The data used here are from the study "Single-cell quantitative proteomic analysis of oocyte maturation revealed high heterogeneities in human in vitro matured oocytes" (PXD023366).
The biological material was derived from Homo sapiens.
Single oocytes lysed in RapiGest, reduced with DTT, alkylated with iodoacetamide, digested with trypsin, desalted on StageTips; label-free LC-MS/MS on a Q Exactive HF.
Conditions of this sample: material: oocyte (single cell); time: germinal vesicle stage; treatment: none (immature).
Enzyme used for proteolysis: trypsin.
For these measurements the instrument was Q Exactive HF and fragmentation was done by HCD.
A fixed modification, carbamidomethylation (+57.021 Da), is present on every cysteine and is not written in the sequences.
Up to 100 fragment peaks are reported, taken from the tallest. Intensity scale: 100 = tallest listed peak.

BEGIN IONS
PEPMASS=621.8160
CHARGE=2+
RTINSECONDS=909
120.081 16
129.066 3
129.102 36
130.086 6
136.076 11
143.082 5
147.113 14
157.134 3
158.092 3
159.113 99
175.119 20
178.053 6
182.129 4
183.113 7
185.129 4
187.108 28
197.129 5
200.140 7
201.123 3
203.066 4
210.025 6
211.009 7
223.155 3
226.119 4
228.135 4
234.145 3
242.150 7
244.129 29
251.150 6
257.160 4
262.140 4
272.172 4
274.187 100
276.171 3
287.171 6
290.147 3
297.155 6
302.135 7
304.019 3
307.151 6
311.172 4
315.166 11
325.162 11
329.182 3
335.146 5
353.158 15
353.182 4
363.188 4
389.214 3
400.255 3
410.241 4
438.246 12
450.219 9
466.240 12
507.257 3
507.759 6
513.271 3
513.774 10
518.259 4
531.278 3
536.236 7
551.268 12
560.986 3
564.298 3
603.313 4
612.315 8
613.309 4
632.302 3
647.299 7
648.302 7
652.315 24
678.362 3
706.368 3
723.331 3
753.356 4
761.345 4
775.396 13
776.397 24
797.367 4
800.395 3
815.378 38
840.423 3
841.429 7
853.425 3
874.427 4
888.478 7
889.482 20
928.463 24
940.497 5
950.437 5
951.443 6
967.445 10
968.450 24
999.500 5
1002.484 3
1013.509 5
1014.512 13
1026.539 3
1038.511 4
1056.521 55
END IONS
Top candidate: SVGALYTTSTDK (99%)
Calculated mass: 1241.6139 Da; Error: +2.8 ppm; Intensity explained: 46%; Backbone bonds with an ion: 10 of 11; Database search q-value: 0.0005; Source protein: F-box/WD repeat-containing protein 9 (FBXW9, Q5XUX1); Location: 398-409; Species: Homo sapiens; Observed mass: 1241.617 Da; Cleavage: one end was not made by the enzyme
Peak assignments:
129.066: internal-GA
129.102: y1-H2O
130.086: y1-NH3
136.076: imm Y
147.113: y1
157.134: internal-AL-CO
159.113: a2
185.129: internal-AL
187.108: b2
226.119: b3-H2O
228.135: internal-VGA
242.150: internal-GAL
244.129: b3
262.140: y2
287.171: a4
297.155: b4-H2O
315.166: b4
363.188: y3
410.241: b5-H2O
450.219: y4
551.268: y5
652.315: y6
775.396: b8-H2O
797.367: y7-H2O
815.378: y7
928.463: y8
999.500: y9
1038.511: y10-H2O
1056.521: y10